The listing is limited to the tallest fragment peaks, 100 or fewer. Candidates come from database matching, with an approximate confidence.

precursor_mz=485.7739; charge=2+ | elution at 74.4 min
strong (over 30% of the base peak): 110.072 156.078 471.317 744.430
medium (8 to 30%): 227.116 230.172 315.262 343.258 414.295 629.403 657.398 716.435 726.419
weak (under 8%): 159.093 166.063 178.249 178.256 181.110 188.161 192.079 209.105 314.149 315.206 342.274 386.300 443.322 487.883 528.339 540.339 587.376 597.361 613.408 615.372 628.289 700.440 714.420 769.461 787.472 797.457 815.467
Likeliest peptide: (tmt)-IAGWSAH - high, 99%
Molecular formula: C42[13C]4H68N11[15N]O11 | Monoisotopic mass: 969.5235 Da | Error: +10.0 ppm | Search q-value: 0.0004 | Organism: Desulfitobacterium hafniense | Measured neutral mass: 969.533 Da
Explained peaks: 110.07 = Imm-H; 156.08 = y1; 159.09 = Imm-W; 209.11 = y2-H2O; 227.12 = y2; 230.17 = cleaved tag; 314.15 = y3; 315.26 = a1; 343.26 = b1; 386.30 = a2; 414.30 = b2; 443.32 = a3; 471.32 = b3; 628.29 = y6; 629.40 = a4; 657.40 = b4; 716.44 = a5; 726.42 = b5-H2O; 744.43 = b5; 787.47 = a6; 797.46 = b6-H2O; 815.47 = b6

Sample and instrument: The material is from Desulfitobacterium hafniense DCB-2. Recorded for this sample: strain: DCB-2; material: cells; extract: OFF-Gel peptide fraction; fraction: 10. Digestion: trypsin. The peptide ions were fragmented by HCD; the mass spectrometer was Orbitrap Fusion Lumos.